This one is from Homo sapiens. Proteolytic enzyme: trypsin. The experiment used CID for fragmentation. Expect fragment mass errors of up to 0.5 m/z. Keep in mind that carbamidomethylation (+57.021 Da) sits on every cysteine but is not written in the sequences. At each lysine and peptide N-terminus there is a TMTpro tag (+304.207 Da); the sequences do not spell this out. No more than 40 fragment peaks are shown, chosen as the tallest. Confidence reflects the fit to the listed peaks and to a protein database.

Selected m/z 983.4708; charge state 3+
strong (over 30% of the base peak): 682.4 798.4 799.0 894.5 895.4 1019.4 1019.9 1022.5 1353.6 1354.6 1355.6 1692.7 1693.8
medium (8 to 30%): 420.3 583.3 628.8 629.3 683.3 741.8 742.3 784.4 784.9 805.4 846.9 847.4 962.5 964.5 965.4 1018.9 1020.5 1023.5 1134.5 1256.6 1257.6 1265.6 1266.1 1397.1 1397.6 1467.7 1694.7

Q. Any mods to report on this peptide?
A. Modifications to report: none.

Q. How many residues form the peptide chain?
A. 22 amino acid residues.

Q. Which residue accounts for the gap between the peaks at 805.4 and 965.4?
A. The interval measures 160.0 and matches cysteine (C) with carbamidomethylation, residue mass 160.0.

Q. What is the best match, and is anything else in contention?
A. DYVPDQPHPEIPYQCPMTFGPR (confidence 99%)

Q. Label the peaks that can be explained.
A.
1353.6,y11
1354.6,y11 isotope
894.5,b5
682.4,b3
1693.8,y14 isotope
1022.5,b6
1692.7,y14
798.4,y13(2+) or b11(2+)
895.4,b5 isotope
741.8,b10(2+)
1256.6,b8 or y10
628.8,b8(2+) or y10(2+)
683.3,b3 isotope
1023.5,b6 isotope
583.3,b2
420.3,b1
1134.5,y19(2+)
1265.6,y21(2+)
965.4,y8
1018.9,y17-H2O(2+)
846.9,y14(2+) or b12(2+)
805.4,y7

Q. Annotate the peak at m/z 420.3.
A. m/z: 420.3 | Ion: b1 | Description: the first residue (D), charge 1+

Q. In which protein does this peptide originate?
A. Interferon regulatory factor 4 (IRF4, Q15306), residues 180 to 201.

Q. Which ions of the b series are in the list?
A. b1, b2, b3, b5, b6 and b10.

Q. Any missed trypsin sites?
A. Missed cleavages: none.